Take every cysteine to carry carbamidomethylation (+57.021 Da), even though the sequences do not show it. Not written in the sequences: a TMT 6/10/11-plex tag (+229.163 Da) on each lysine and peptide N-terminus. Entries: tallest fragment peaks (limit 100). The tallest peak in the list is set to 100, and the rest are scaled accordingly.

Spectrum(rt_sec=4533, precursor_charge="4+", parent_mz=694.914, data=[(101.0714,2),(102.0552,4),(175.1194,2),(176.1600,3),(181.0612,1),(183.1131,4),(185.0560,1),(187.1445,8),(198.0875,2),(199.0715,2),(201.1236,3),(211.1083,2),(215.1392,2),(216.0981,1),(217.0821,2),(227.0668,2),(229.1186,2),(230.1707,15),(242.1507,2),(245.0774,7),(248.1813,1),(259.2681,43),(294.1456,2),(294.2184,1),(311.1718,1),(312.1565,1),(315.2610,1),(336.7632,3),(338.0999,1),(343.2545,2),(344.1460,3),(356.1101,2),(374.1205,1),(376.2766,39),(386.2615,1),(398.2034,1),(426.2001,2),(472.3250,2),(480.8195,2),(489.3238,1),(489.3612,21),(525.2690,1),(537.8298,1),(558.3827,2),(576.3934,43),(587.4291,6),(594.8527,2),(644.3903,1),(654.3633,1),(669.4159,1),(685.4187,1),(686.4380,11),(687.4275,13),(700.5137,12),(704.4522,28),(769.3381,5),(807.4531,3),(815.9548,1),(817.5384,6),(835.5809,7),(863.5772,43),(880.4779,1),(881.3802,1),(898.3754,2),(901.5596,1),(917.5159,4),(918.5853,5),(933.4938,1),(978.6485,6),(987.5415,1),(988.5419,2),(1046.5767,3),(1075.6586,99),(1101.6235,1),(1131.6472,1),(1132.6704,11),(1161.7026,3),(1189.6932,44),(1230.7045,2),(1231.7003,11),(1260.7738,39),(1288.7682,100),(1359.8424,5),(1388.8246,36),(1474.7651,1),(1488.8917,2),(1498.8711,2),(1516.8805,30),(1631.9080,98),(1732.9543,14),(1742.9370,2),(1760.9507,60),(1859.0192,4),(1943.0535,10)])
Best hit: KLYPNGGVVEDEVTLQSIK
Assignment confidence: 90%
Elemental formula: C117[13C]12H213N26[15N]3O37; Theoretical neutral mass: 2775.5991 Da; Bond coverage: 11 of 18; Protein: DNA-directed RNA polymerase subunit beta (rpoB, P37870); Protein's organism: Bacillus subtilis; Observed mass: 2775.627 Da; Order not shown by the fragments: N5-V8, V9-V13
Annotated peaks: {"376.2766": "y1", "489.3612": "y2", "576.3934": "y3", "704.4522": "y4", "817.5384": "y5", "918.5853": "y6", "587.4291": "b1", "294.2184": "b1 2+", "700.5137": "b2", "863.5772": "b3", "480.8195": "b4 2+", "644.3903": "b8 2+", "1859.0192": "b13", "558.3827": "y3-H2O", "686.4380": "y4-H2O", "687.4275": "y4-NH3", "901.5596": "y6-NH3", "685.4187": "b9-NH3 2+", "1498.8711": "b10-NH3", "807.4531": "b11-NH3 2+", "1742.9370": "b12-NH3", "1943.0535": "b14-NH3", "835.5809": "a3", "344.1460": "internal VED", "356.1101": "internal EDE-H2O", "374.1205": "internal EDE", "101.0714": "imm Q", "102.0552": "imm E", "230.1707": "intact tag"}

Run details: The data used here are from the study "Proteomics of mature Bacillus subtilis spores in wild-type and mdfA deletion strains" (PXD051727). The sample was taken from Bacillus subtilis PY79. The sample: strain: PY79; material: mature spores; extract: high pH reversed-phase peptide fraction; fraction: 4. The proteins had been digested by trypsin. The data come from Orbitrap Fusion.